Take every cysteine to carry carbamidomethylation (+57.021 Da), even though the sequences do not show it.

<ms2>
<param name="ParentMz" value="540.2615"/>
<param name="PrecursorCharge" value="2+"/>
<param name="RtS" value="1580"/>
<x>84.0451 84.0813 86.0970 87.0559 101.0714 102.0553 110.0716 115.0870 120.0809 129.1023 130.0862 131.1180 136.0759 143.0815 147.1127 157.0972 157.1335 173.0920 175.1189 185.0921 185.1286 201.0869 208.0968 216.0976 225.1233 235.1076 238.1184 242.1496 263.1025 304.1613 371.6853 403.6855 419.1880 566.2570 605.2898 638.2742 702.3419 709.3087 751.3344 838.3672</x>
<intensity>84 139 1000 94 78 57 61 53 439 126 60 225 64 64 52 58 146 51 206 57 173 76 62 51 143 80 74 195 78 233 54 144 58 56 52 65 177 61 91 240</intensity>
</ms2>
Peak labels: 175.12 [y1]; 304.16 [y2]; 419.19 [y3]; 566.26 [y4]; 751.33 [y6]; 838.37 [y7]; 242.15 [b2]; 225.12 [b2-NH3]; 216.10 [internal QS]; 235.11 [internal FD-CO]; 263.10 [internal FD]; 84.05 [E-H2O immonium]; 86.10 [L/I immonium]; 101.07 [Q immonium]; 102.06 [E immonium]; 120.08 [F immonium]
Sequences that fit: {"LQSGQFDER": 0.99}
PTMs: none; Elemental formula: C45H70N14O17; Precursor mass error: +3.8 ppm; Explained intensity: 59%; Bond coverage: 6 of 8; Protein: Creatine kinase U-type, mitochondrial (CKMT1A, A0A671XXI4); Location: 148-156; Precursor neutral mass: 1078.508 Da; Residues whose order the peaks leave open: L1-Q2, G4-Q5

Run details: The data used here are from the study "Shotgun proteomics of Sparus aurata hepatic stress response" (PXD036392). Sample origin: Sparus aurata. Sample details: material: liver; trial: hypoxia; time: 48 h. Peptides were produced with trypsin as the protease. What were the spectra measured on? Q Exactive.